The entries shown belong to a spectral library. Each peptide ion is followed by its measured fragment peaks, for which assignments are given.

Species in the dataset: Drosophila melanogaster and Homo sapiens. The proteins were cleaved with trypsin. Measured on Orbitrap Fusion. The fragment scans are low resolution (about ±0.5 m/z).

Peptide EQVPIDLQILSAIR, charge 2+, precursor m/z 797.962
m=258.03 i=100 b2+
m=619.73 i=88
m=1238.65 i=71 y11+
m=147.10 i=65
m=120.04 i=63
m=342.16 i=62
m=627.76 i=60
m=213.18 i=59
m=129.11 i=58
m=933.31 i=56
m=333.14 i=56
m=1070.43 i=54
m=175.05 i=54 y1+
m=240.03 i=54 b2-H2O+
m=1028.58 i=51 y9+
m=1239.66 i=50 y11+ isotope
m=755.98 i=48
m=575.57 i=47
m=1141.45 i=47
m=183.09 i=43
m=185.10 i=42
m=878.39 i=42
m=779.41 i=40
m=1022.60 i=38
m=757.04 i=38
m=130.07 i=38
m=571.34 i=38 y10++
m=683.21 i=37
m=590.26 i=35
m=574.31 i=35
m=758.18 i=34
m=243.13 i=34
m=159.07 i=34
m=913.34 i=34
m=780.28 i=34
m=759.24 i=34
m=748.84 i=34
m=169.14 i=33
m=732.50 i=33
m=379.73 i=33
m=201.12 i=32
m=187.07 i=32
m=136.01 i=32
m=339.22 i=31
m=665.30 i=31 b6-NH3+
m=244.15 i=31
m=262.08 i=30
m=288.19 i=30 y2+
m=879.37 i=30
m=357.11 i=30 b3+
m=446.16 i=30 y4+
m=211.09 i=30
m=739.39 i=29
m=636.15 i=29
m=199.34 i=29
m=284.04 i=29
m=1150.42 i=28
m=526.31 i=28
m=326.12 i=28
m=215.07 i=28
m=664.14 i=27 b6-H2O+
m=230.08 i=27 a2+
m=710.32 i=26
m=245.04 i=26
How sure: 0.99

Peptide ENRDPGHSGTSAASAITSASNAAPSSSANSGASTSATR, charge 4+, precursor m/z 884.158
m=690.90 i=100 y15++
m=694.99 i=86 b22+++
m=1077.62 i=85 b23++
m=719.91 i=54 b15++
m=1078.43 i=54
m=515.19 i=52 b4+
m=695.64 i=49
m=710.91 i=46
m=776.36 i=39 b16++
m=1042.04 i=38 b22++
m=951.34 i=35 y10+
m=689.01 i=30
m=622.18 i=27 y6+
m=861.57 i=26
m=750.28 i=26 y8+
m=1068.74 i=25
m=691.87 i=25
m=837.23 i=23 y9+
m=1042.94 i=23
m=827.06 i=22 b17++
m=896.98 i=22 b19-H2O++
m=598.47 i=22
m=1006.55 i=21 b21++
m=574.72 i=21
m=940.46 i=19 b20-H2O++
m=949.52 i=19 b20++
m=777.24 i=19
m=640.90 i=18 b13++
m=568.82 i=18
m=675.41 i=18
m=681.99 i=18
m=952.38 i=17 y10+ isotope
m=817.98 i=17
m=605.24 i=17 y6-NH3+ or b12++
m=1022.36 i=17 y11+
m=693.22 i=17 y7+
m=683.34 i=17
m=751.23 i=17
m=726.37 i=16 y16++
m=1380.49 i=16 y15+
m=684.35 i=15
m=516.20 i=14 b4+ isotope
m=627.47 i=13
m=818.77 i=13
m=1069.49 i=13
m=720.77 i=13
m=897.94 i=12
m=1109.37 i=12 y12+
m=906.88 i=12
m=596.44 i=12
m=852.12 i=11
m=784.92 i=11
m=434.13 i=11 y4+
m=906.03 i=11 b19++
m=1381.52 i=11 y15+ isotope
m=701.86 i=10
m=852.99 i=10
m=552.19 i=10
m=545.52 i=10
m=875.62 i=10
m=997.75 i=10
m=1007.47 i=10
m=185.09 i=10
m=870.93 i=9
How sure: 0.98

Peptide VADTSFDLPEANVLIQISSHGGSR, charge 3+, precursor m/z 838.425
m=832.98 i=100 y16++
m=1060.36 i=70 b20-H2O++
m=600.19 i=51 y6+
m=947.22 i=46 y18++
m=579.31 i=37
m=147.02 i=33
m=540.15 i=31
m=1061.40 i=30
m=120.08 i=24 Imm-F
m=928.36 i=21 y9+
m=890.06 i=21
m=1020.56 i=21 y19++
m=530.49 i=20
m=211.13 i=19
m=583.12 i=19
m=948.33 i=18
m=929.30 i=18
m=687.29 i=18 y7+
m=566.14 i=18
m=800.29 i=18 y8+
m=286.09 i=17 b3+
m=1041.34 i=17 y10+
m=130.06 i=17
m=171.05 i=17 b2+
m=1064.16 i=17 y20++
m=1042.38 i=17
m=343.18 i=16
m=229.11 i=16
m=243.13 i=16
m=1154.49 i=15 y11+
m=601.18 i=15 y6+ isotope
m=242.12 i=15
m=258.09 i=15 a3+
m=834.02 i=15
m=558.22 i=14
m=342.07 i=14
m=183.14 i=14
m=212.15 i=13
m=326.16 i=13
m=454.13 i=13
m=173.09 i=13
m=129.14 i=13
m=714.32 i=12
m=801.39 i=12
m=512.10 i=12
m=565.14 i=11
m=1079.41 i=11
m=610.27 i=11
m=455.11 i=11
m=625.44 i=11
m=437.17 i=11
m=1006.19 i=11
m=470.04 i=11
m=1062.38 i=11
m=217.09 i=11
m=257.01 i=10 y5++
m=980.33 i=10
m=310.11 i=10
m=262.16 i=10 y2+
m=865.37 i=10
m=227.16 i=10
m=720.28 i=10 y14++
m=143.07 i=10 a2+
m=1155.58 i=10 y11+ isotope
How sure: 0.99

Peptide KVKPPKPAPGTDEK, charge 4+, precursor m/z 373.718
m=129.06 i=100 y1-H2O+
m=323.22 i=26
m=357.04 i=25
m=258.09 i=22 y2-H2O+
m=130.04 i=21
m=287.02 i=19
m=491.20 i=17
m=147.03 i=17 y1+
m=276.07 i=17 y2+
m=549.20 i=14 y5+
m=226.08 i=13
m=354.97 i=12
m=267.91 i=12
m=492.21 i=12 y4+
m=357.99 i=11
m=356.03 i=11
m=141.06 i=11
m=415.27 i=11
m=183.12 i=11
m=463.20 i=10
m=619.27 i=10
m=531.18 i=9 y5-H2O+
m=370.97 i=9
m=228.23 i=9 b2+
m=423.99 i=9 b8++
m=324.13 i=9
m=331.09 i=8
m=628.19 i=8 y6-H2O+
m=391.12 i=7 y3+
m=315.05 i=7
m=300.09 i=7
m=240.09 i=7
m=353.12 i=7
m=718.31 i=6
m=288.00 i=6
m=285.04 i=6
m=211.14 i=6
m=286.08 i=6
m=387.76 i=6
m=115.06 i=6
m=212.12 i=6
m=254.04 i=5
m=256.05 i=5
m=550.20 i=5
m=273.96 i=5
m=155.05 i=5
m=169.06 i=5
m=259.08 i=5
m=646.18 i=5 y6+
m=451.25 i=5
m=181.04 i=5
m=195.05 i=5
m=339.32 i=5
m=193.53 i=5
m=252.24 i=4
m=416.29 i=4
m=111.02 i=4
m=325.18 i=4
m=244.24 i=4
m=275.00 i=4
m=217.09 i=4
m=354.21 i=4
m=394.13 i=4
m=210.11 i=4 b2-H2O+
How sure: 0.99

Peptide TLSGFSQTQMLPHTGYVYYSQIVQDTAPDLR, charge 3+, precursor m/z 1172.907
m=288.17 i=100 y2+
m=187.04 i=82 a2+
m=500.18 i=62 y4+
m=915.31 i=62 y8+
m=1014.38 i=57 y9+
m=916.32 i=54
m=787.25 i=50 y7+
m=1162.63 i=48
m=1015.32 i=42 y9+ isotope
m=672.22 i=42 y6+
m=215.15 i=37 b2+
m=1127.60 i=33 y10+
m=501.14 i=24 y4+ isotope
m=788.28 i=24 y7+ isotope
m=289.15 i=23
m=673.13 i=19 y6+ isotope
m=981.35 i=18
m=571.22 i=18 y5+
m=478.20 i=18 a5+
m=341.17 i=17 b4-H2O+
m=235.07 i=17
m=216.04 i=16
m=556.13 i=16
m=1194.37 i=16 b11+
m=746.79 i=15
m=119.99 i=15 Imm-F
m=302.11 i=15 b3+
m=327.09 i=15
m=1114.39 i=15
m=1088.51 i=14
m=932.29 i=14 b9-H2O+
m=818.18 i=14
m=188.11 i=14
m=971.19 i=14
m=488.19 i=14 b5-H2O+
m=317.11 i=14
m=867.06 i=13
m=1016.30 i=13
m=572.09 i=13
m=925.10 i=12 b17++
m=135.97 i=12 Imm-Y
m=689.24 i=12
m=428.07 i=12
m=1128.44 i=12 y10+ isotope
m=1031.34 i=11
m=459.96 i=11
m=343.04 i=11
m=1113.63 i=11 y19++
m=739.42 i=11
m=899.30 i=11 y23+++
m=387.01 i=11
m=393.09 i=11
m=972.37 i=11
m=655.05 i=11
m=592.22 i=10
m=785.88 i=10
m=557.16 i=10
m=1129.41 i=10
m=1195.59 i=10
m=1083.25 i=10
m=1046.27 i=10
m=174.97 i=10 y1+
m=1163.67 i=10
m=898.33 i=10 y8-NH3+
How sure: 0.99